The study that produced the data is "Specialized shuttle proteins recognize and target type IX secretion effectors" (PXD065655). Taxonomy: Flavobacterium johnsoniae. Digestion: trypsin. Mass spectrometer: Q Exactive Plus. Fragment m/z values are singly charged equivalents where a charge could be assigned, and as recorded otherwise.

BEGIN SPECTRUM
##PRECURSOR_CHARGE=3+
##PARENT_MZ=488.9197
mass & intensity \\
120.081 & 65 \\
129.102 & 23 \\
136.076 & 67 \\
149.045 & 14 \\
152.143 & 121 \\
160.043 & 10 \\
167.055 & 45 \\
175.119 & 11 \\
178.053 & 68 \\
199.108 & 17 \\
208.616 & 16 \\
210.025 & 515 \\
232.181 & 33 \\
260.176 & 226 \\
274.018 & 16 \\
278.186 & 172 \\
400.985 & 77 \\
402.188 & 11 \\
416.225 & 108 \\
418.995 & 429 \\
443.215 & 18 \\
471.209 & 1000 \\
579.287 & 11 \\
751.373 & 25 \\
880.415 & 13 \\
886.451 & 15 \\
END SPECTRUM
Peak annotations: 175.119 y1 +R | 416.225 y4 +PGS | 208.616 y4++ | 579.287 y5 +Y | 886.451 b8 | 136.076 Y immonium
Likeliest peptide: IKSDITNNYPGSR (0.90)
Elemental formula: C62H101N19O22 | Monoisotopic mass: 1463.7369 Da | Mass error: +0.3 ppm | Explained intensity: 7% | Backbone bonds with an ion: 3 of 12 | Source protein: Protein involved in gliding motility SprE (SAMN05444388_101895, A0A1M5HKA0) | Precursor neutral mass: 1463.737 Da | Residues whose order the peaks leave open: I1-N8, P10-S12